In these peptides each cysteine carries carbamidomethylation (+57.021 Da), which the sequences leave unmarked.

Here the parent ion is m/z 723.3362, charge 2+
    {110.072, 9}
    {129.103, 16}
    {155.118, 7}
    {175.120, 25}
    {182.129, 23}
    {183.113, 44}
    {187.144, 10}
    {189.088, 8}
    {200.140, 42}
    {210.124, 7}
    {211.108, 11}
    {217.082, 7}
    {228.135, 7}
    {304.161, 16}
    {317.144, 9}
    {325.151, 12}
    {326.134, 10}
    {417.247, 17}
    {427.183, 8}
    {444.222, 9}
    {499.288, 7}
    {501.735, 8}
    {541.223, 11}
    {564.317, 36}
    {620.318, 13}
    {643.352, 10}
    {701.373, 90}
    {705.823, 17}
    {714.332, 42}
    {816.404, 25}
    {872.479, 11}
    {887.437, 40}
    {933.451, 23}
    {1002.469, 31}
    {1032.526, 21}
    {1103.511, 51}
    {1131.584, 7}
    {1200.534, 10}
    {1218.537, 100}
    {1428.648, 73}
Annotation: 175.12: y1 +R, 304.16: y2 +E, 417.25: y3 +I, 564.32: y4 +F, 701.37: y5 +H, 816.40: y6 +D, 887.44: y7 +A, 444.22: y7++, 1002.47: y8 +D, 501.74: y8++, 1103.51: y9 +T, 1218.54: y10 +D, 228.14: b2 +QV, 1200.53: y10-H2O, 210.12: b2-H2O, 211.11: b2-NH3, 325.15: b3-H2O, 326.13: b3-NH3, 427.18: b4-NH3, 541.22: b5-H2O, 200.14: a2, 714.33: precursor-H2O++, 189.09: internal DT-CO, 217.08: internal DT, 110.07: imm H
Candidate: QVDTDADHFIER
How sure: 0.99
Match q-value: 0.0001
Source protein: Peptidase M20 dimerisation domain-containing protein (BJF96_g7025, A0A2J8DQE1)
Taxon: Verticillium dahliae

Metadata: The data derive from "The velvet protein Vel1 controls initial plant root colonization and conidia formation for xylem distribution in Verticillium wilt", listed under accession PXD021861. The material is from Verticillium dahliae JR2. Digestion: trypsin. Spectrometer: Q Exactive HF. The software merged each recognised isotope cluster into one peak at charge 1.